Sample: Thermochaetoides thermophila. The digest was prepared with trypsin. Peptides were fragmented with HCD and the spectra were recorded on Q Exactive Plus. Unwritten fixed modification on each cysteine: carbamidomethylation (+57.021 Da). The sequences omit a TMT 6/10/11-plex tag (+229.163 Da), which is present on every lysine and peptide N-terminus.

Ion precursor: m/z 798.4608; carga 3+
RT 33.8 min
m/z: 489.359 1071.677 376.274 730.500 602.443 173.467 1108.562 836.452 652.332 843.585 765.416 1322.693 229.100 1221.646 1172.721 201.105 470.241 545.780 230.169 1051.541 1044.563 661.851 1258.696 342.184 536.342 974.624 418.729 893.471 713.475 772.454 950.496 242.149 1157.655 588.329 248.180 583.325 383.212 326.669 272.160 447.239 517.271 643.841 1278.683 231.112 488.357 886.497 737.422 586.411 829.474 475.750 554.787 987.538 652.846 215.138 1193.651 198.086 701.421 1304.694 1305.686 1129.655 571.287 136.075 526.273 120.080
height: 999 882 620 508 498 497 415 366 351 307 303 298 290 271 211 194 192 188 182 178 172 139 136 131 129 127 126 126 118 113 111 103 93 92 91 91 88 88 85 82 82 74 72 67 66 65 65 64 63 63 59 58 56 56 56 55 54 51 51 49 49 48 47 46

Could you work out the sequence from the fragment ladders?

For the precursor at m/z 798.4608 in charge state 3+, the neutral mass is 2392.361 Da.

y series, read from the C-terminus, starting from water plus a proton (19.018):
y1 376.274: +357.256 = K(+229.16)
y2 489.359: +113.085 = L/I
y3 602.443: +113.084 = L/I
y4 730.500: +128.057 = Q
y5 843.585: +113.085 = L/I
y6 974.624: +131.039 = M
y7 1071.677: +97.053 = P
y8 1172.721: +101.044 = T
From the end of the y ladder to the whole peptide (MH+): 1220.65 = an unresolved gap

b ions: N-terminus first, starting mass one proton (1.007):
b ion 652.332: +651.325 = an unresolved gap
b ion 765.416: +113.084 = L/I
b ion 836.452: +71.036 = A
b ion 893.471: +57.019 = G
b ion 950.496: +57.025 = G
b ion 1051.541: +101.045 = T
b ion 1108.562: +57.021 = G
b ion 1221.646: +113.084 = L/I
b ion 1322.693: +101.047 = T

Sequence with mass gaps: [651.325 Da]LAGGTGLTPMLQLLK. L is written for L/I.

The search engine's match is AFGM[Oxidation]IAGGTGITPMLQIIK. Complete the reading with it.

- [TMT6plex]-AFGM[Oxidation]: calculated 651.325, observed 651.325
The peptide's calculated mass is 2392.363 Da.

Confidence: firm
Interpreted peaks: imm(F) = 120.080, int(PM-CO) = 201.105, int(IT) = 215.138, int(PM) = 229.100, whole tag = 230.169, int(LQ) = 242.149, int(TGI) = 272.160, int(PML) = 342.184, y1 = 376.274, int(PMLQ) = 470.241, y2 = 489.359, y7²⁺ = 536.342, int(PMLQI) = 583.325, b4-CH4SO = 588.329, y3 = 602.443, b4 = 652.332, b5-CH4SO = 701.421, y4-NH3 = 713.475, y4 = 730.500, a5 = 737.422, b5 = 765.416, b6-CH4SO = 772.454, b7-CH4SO = 829.474, b6 = 836.452, y5 = 843.585, b8-CH4SO = 886.497, b7 = 893.471, b8 = 950.496, y6 = 974.624, b9-CH4SO = 987.538, b10-CH4SO = 1044.563, b9 = 1051.541, y7 = 1071.677, b10 = 1108.562, b11-CH4SO = 1157.655, y8 = 1172.721, a11 = 1193.651, b11 = 1221.646, b12-CH4SO = 1258.696, b12-H2O = 1304.694, b12-H2O isotope = 1305.686, b12 = 1322.693